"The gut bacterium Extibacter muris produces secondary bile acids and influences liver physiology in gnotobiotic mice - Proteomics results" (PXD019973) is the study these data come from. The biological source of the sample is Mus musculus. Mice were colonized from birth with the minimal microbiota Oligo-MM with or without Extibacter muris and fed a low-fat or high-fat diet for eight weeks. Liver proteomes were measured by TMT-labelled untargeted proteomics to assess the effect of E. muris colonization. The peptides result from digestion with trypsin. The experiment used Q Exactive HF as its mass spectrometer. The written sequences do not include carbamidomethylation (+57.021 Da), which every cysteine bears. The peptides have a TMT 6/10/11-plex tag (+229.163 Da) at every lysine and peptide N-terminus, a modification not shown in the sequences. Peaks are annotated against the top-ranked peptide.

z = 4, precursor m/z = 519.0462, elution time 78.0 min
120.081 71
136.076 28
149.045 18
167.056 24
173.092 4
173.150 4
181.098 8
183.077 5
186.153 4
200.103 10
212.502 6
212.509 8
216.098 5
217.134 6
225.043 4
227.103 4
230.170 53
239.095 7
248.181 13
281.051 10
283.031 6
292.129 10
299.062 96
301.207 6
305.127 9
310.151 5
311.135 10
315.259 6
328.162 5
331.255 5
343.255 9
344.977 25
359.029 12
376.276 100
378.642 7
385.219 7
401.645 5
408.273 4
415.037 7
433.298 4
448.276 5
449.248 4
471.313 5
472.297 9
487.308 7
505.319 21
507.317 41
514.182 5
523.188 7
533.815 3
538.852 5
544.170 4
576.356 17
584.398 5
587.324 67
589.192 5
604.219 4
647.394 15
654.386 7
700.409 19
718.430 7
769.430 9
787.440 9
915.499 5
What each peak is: 376.276 = y1, 505.319 = y2, 576.356 = y3, 647.394 = y4, 718.430 = y5, 343.255 = b1, 472.297 = b2, 587.324 = b3, 700.409 = b4, 787.440 = b5, 915.499 = b6, 487.308 = y2-H2O, 769.430 = b5-H2O, 315.259 = a1, 328.162 = QQA internal, 230.170 = cleaved tag
Call: IEDLSQQAQLAAAEK
Probability: 0.99
Modified residues: only the fixed ones
Chemical formula: C84[13C]8H155N21[15N]2O30
Monoisotopic mass: 2072.1519 Da
Mass error: +1.8 ppm
Share of listed intensity explained: 39%
Backbone bonds with an ion: 11 of 14
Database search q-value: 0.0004
Protein: Nascent polypeptide-associated complex subunit alpha (Naca, Q60817)
Protein's organism: Mus musculus
Observed mass: 2072.156 Da
Order not shown by the fragments: Q7-L10